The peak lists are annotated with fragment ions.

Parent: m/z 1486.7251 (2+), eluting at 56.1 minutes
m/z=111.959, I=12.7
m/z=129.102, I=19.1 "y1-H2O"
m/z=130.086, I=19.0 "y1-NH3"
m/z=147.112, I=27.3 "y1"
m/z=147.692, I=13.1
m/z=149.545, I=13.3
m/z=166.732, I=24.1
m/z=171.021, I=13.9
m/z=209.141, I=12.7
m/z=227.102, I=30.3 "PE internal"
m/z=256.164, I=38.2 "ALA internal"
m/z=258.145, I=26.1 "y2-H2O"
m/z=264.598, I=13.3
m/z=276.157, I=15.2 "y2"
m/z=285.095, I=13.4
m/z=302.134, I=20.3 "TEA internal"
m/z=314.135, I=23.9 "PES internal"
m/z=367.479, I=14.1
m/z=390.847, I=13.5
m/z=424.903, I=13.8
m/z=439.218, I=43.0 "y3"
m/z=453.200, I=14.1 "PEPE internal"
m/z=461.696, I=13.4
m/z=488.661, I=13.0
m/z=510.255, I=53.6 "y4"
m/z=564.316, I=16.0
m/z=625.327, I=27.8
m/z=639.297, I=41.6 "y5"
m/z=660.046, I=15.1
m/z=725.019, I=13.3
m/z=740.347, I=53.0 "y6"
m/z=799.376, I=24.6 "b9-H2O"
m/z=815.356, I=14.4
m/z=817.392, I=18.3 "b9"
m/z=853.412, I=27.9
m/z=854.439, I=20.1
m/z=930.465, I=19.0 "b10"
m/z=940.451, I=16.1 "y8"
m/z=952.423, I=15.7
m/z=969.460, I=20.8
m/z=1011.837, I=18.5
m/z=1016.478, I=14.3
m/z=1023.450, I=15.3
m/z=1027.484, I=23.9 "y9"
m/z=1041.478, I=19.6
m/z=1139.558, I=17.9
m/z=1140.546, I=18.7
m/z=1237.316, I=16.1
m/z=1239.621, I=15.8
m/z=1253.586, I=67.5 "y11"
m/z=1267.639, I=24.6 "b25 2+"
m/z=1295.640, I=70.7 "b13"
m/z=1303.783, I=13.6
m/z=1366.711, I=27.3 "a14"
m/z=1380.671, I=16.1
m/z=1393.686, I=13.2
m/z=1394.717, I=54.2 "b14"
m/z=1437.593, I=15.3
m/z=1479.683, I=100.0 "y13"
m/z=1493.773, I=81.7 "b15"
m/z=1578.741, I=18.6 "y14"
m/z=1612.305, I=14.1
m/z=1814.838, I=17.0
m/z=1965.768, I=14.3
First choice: (carb)-AALAGGTTMIIDHVVPEPESSLTEAYEK
ID confidence: confident, 99%
Elemental formula: C129H206N32O46S
Precursor error: -4.3 ppm
Intensity explained: 62%
Bond coverage: 14 of 27
Protein's organism: Homo sapiens
Measured neutral mass: 2971.436 Da
Order taken from the database: A1-M9, I11-H13, P16-E17, P18-E19, S21-L22

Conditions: Source species: Homo sapiens. The digesting enzyme was trypsin. MS2 fragmentation method: HCD.